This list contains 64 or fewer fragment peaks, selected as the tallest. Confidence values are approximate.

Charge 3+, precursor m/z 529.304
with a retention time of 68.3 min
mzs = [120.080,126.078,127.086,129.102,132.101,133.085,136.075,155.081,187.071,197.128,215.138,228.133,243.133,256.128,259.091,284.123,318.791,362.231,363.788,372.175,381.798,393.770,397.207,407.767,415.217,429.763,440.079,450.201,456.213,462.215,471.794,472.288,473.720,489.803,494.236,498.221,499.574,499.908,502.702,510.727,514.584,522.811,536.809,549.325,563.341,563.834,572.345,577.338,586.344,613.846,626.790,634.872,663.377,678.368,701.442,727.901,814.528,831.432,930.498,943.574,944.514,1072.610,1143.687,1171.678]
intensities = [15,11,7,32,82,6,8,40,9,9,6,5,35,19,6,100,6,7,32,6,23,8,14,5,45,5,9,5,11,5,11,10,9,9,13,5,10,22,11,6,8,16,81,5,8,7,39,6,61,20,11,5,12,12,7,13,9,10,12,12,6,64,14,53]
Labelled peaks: {"120.080": "imm(F)", "127.086": "int(PG-CO)", "132.101": "y_1+", "155.081": "int(PG)", "187.071": "int(GE)", "197.128": "int(VP)", "243.133": "y_2-H2O+", "259.091": "int(EE)", "284.123": "int(PGE)", "372.175": "int(IEE)", "397.207": "y_4-H2O+", "407.767": "b_7++", "415.217": "y_4+", "472.288": "b_8++", "536.809": "b_9++", "577.338": "b_10-H2O++", "586.344": "b_10++", "634.872": "b_11++", "663.377": "b_12++", "701.442": "b_6+", "727.901": "b_13++", "814.528": "b_7+", "943.574": "b_8+", "1072.610": "b_9+", "1143.687": "a_10+", "1171.678": "b_10+"}
Potential peptides:
* KIGRFVIEEVPGEL | 0.99
PTMs: none; Matched intensity: 62%; Bond coverage: 8 of 13; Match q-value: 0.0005

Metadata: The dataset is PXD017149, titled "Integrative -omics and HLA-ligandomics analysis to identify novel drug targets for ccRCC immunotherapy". The biological material was derived from Homo sapiens. HLA class I (W6/32) and class II (Tü39, L243) peptide complexes immunoaffinity purified from tissue; peptides analysed by reversed-phase nanoLC-MS/MS on LTQ Orbitrap, five technical replicates per sample; Proteome Discoverer search, unspecific cleavage, 5% FDR. Experimental condition: material: tumor tissue; clinical group: clear cell renal cell carcinoma; extract: HLA class II peptides (Tü39 and L243 immunoprecipitation). Digestion enzyme: none used. Mass spectrometer: LTQ Orbitrap. Fragmentation method: HCD.